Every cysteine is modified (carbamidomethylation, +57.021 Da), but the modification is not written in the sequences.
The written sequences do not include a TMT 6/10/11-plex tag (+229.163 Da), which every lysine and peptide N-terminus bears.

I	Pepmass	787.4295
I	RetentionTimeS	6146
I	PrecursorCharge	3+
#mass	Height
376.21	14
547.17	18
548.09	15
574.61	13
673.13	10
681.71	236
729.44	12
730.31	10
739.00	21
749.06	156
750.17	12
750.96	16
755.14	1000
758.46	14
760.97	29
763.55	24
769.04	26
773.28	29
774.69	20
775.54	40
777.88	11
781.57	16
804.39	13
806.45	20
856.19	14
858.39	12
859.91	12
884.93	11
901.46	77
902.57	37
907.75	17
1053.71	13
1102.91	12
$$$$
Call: AMDATLS[+79.9663]PTKTETVK - uncertain; AMDAT[+79.9663]LSPTKTETVK - uncertain
The fragments leave the site open.
From protein: Microtubule-actin cross-linking factor 1, isoforms 1/2/3/4 (Macf1, Q9QXZ0)
Residues: 4452-4466
Organism: Mus musculus
Measured neutral mass: 2359.267 Da
Identified fragments for the leading candidate: y5 at 806.45 | y8²⁺ at 681.71 | b7-H3PO4 at 901.46 | b10-H2O²⁺ at 769.04 | precursor-H3PO4³⁺ at 755.14 | b7-H3PO4 iso1 at 902.57

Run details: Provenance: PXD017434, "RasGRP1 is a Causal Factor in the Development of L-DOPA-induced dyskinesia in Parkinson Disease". The origin of the sample is Mus musculus. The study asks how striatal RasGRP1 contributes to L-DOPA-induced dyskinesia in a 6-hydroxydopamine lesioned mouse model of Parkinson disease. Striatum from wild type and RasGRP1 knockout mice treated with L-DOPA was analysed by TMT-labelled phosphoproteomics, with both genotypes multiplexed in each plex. Experimental condition: material: striatum; treatment: L-DOPA; extract: phosphopeptide enrichment (Fe-NTA). The sample was digested using trypsin. Instrument used: Orbitrap Fusion. Fragmentation used: CID. Low-resolution MS/MS; allow 0.5 m/z on fragment masses.